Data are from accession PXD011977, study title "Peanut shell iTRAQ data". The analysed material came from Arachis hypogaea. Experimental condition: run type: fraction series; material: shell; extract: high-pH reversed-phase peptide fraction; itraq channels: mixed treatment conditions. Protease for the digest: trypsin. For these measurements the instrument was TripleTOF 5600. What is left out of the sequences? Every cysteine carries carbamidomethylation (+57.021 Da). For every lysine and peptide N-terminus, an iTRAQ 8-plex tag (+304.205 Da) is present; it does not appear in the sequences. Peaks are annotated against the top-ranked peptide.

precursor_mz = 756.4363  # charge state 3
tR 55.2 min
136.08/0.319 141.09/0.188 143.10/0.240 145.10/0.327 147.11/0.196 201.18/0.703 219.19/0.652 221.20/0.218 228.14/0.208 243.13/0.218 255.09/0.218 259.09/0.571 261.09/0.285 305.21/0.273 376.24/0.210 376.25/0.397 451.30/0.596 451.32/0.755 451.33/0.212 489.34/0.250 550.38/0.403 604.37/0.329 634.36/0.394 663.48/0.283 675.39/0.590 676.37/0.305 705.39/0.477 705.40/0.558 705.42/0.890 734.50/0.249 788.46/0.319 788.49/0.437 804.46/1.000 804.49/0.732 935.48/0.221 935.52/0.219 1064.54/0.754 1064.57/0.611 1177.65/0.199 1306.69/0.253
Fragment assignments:
* 305.21 = whole tag
* 451.32 = y_1
* 550.38 = y_2
* 634.36 = b_3
* 663.48 = y_3
* 705.42 = b_4
* 734.50 = y_4
* 935.52 = b_6
* 1064.57 = b_7
* 1177.65 = b_8
* 1306.69 = b_9
Suggested sequence: SELAVMELEVQALVK (very high)
Molecular formula: C87[13C]14H175N23[15N]2O30S | Bond coverage: 10 of 14 | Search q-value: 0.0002 | From protein: C2 domain-containing protein (Ahy_A03g011334, A0A445DQI9) | Location: 323-337 | Precursor neutral mass: 2266.287 Da | Residues the ladder does not order: S1-L3, V5-M6, V10-Q11